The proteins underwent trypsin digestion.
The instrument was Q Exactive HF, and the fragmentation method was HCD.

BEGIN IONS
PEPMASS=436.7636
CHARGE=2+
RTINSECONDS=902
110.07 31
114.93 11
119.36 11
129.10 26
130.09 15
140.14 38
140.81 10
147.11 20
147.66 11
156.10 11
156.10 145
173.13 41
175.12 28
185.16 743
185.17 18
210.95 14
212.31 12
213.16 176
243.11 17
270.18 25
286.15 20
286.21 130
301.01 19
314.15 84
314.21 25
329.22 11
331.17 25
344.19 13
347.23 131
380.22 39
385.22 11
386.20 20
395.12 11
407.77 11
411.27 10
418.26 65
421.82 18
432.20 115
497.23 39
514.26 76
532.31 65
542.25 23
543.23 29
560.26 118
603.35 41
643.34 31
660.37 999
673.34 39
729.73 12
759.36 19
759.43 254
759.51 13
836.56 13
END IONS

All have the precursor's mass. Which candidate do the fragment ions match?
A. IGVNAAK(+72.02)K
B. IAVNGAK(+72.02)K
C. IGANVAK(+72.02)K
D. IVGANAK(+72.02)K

D
Match counts for b and y ions: 7 for A, 5 for B, 5 for C and 10 for D.

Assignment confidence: 0.90
Assigned peaks: [(129.10, "y1-H2O"), (130.09, "y1-NH3"), (147.11, "y1"), (185.16, "a2"), (213.16, "b2"), (243.11, "internal GAN"), (270.18, "b3"), (314.15, "internal GANA"), (329.22, "y2-H2O"), (347.23, "y2"), (380.22, "y7^2"), (386.20, "internal NAK(+72.02)"), (418.26, "y3"), (532.31, "y4"), (603.35, "y5"), (643.34, "y6-NH3"), (660.37, "y6"), (759.43, "y7")]